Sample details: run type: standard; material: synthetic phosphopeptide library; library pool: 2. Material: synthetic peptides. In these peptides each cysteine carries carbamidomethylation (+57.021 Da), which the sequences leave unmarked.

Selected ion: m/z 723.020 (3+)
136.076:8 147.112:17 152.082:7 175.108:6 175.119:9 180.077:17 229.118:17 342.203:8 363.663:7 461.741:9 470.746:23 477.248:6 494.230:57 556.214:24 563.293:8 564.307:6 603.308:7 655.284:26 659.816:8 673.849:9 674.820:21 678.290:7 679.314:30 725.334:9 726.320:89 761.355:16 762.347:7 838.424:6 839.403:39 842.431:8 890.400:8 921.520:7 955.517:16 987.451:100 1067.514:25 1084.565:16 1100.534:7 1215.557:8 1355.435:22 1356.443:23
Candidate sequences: not identified
Neutral mass: 2166.038 Da